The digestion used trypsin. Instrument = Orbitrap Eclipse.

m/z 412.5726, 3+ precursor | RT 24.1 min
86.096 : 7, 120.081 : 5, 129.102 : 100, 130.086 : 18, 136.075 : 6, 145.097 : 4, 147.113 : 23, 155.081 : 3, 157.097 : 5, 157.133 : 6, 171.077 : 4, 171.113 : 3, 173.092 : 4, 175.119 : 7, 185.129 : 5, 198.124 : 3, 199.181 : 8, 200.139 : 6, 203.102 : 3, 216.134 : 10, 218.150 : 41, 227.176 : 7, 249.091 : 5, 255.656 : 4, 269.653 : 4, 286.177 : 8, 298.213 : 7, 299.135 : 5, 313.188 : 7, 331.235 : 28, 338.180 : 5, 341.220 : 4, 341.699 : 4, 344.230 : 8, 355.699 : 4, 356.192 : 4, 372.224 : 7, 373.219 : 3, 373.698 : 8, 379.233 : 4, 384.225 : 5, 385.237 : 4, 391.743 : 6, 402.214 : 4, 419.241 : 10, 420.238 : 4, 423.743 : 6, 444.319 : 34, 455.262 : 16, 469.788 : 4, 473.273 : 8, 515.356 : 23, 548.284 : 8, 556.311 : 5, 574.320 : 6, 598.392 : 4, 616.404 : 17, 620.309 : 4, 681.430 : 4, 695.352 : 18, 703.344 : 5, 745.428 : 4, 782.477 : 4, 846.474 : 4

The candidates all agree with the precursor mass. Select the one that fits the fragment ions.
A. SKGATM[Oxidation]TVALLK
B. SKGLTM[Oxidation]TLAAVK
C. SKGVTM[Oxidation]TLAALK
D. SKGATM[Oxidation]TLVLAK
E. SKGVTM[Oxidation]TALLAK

Best fit: E
Count of matched b and y ions: 3 for A, 2 for B, 8 for C, 4 for D and 10 for E.

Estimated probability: 99%
What each peak is: 147.113: y1 | 218.150: y2 | 331.235: y3 | 444.319: y4 | 515.356: y5 | 616.404: y6 | 216.134: b2 | 372.224: b4 | 473.273: b5 | 620.309: b6 | 129.102: y1-18 | 130.086: y1-17 | 200.139: y2-18 | 598.392: y6-18 | 745.428: y7-18 | 373.219: y7-18^2 | 846.474: y8-18 | 423.743: y8-18^2 | 198.124: b2-18 | 455.262: b5-18 | 556.311: b6-64 | 703.344: b7-18 | 344.230: a4 | 145.097: int TA-28 | 155.081: int TA-18 | 157.097: int GV | 157.133: int AL-28 | 173.092: int TA | 185.129: int AL | 199.181: int LL-28 | 227.176: int LL | 249.091: int TM[Oxidation] | 286.177: int TAL | 298.213: int ALL | 86.096: Imm-L/I